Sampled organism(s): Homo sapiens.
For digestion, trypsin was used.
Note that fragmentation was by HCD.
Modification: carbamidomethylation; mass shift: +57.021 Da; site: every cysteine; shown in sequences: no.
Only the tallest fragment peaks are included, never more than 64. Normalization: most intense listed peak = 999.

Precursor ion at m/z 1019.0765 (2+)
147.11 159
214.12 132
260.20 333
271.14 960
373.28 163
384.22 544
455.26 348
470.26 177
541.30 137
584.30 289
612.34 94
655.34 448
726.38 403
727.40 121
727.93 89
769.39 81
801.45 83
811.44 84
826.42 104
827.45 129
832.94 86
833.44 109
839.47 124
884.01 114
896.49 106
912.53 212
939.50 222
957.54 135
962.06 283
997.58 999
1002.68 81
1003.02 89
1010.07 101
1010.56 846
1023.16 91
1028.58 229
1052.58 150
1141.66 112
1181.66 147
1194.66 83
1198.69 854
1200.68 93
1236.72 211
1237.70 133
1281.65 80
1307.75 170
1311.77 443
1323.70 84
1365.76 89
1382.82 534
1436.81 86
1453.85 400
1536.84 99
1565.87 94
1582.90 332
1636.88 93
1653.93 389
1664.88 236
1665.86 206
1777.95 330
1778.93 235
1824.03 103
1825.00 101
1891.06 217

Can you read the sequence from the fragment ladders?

Since the precursor at m/z 1019.0765 has charge 2+, its neutral mass is 2036.138 Da.

In the y series, reading runs from the C-terminus and begins at water plus a proton (19.018):
y1 147.11: +128.09 = K
y2 260.20: +113.09 = L/I
y3 373.28: +113.08 = L/I
y? 801.45: +428.17 = a stretch that the mass alone does not identify
y? 957.54: +156.09 = R
y? 1028.58: +71.04 = A
y? 1141.66: +113.08 = L/I
y? 1198.69: +57.03 = G
y? 1311.77: +113.08 = L/I
y? 1382.82: +71.05 = A
y? 1453.85: +71.03 = A
y? 1582.90: +129.05 = E
y? 1653.93: +71.03 = A
y? 1824.03: +170.10 = perhaps A + V, or G + L/I (order unknown)
MH+ minus the last y ion: 213.12 = perhaps G + R, or N + V (order unknown)

With a proton (1.007) as the starting point, the b ladder from the N-terminus reads:
b2 214.12: +213.11 = perhaps G + R, or N + V (order unknown)
b3 271.14: +57.02 = G
b4 384.22: +113.08 = L/I
b5 455.26: +71.04 = A
b6 584.30: +129.04 = E
b7 655.34: +71.04 = A
b8 726.38: +71.04 = A
b9 839.47: +113.09 = L/I
b10 896.49: +57.02 = G
b? 1236.72: +340.23 = a stretch that the mass alone does not identify
b? 1307.75: +71.03 = A
b? 1664.88: +357.13 = a stretch that the mass alone does not identify
b? 1777.95: +113.07 = L/I
Mass difference, last b ion to MH+ minus H2O: 241.19 = perhaps K + L/I (order unknown)

That gives (213.11 Da)GLAEAALGLARA(357.13 Da)LLK; these steps do not settle the rest. L = Leu or Ile.

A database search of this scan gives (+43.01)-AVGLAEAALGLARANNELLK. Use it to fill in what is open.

- (+43.01)-AV: calculated 213.111, observed 213.11
- NNE: calculated 357.128, observed 357.13
Whole peptide: calculated 2036.138 Da, measured 2036.138.

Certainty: near certain, 99%
Peak identities: 271.14: b3, 1198.69: y11, 1010.56: p-NH3^2+, 384.22: b4, 1382.82: y13, 655.34: b7, 1311.77: y12, 726.38: b8, 1453.85: y14, 1653.93: y16, 455.26: b5, 260.20: y2, 1582.90: y15, 1777.95: b18, 584.30: b6, 962.06: y19^2+, 1664.88: b17, 1028.58: y9, 1891.06: b19, 912.53: y18^2+, 1236.72: b13, 470.26: int(NELL), 1307.75: b14, 373.28: y3, 147.11: y1, 1181.66: y11-NH3, 957.54: y8, 214.12: b2, 839.47: b9, 884.01: y17^2+, 1141.66: y10, 833.44: b17^2+ isotope, 896.49: b10, 1824.03: y18, 1010.07: p-H2O^2+, 1565.87: y15-NH3, 1636.88: a17, 832.94: b17^2+, 1436.81: y14-NH3, 801.45: y7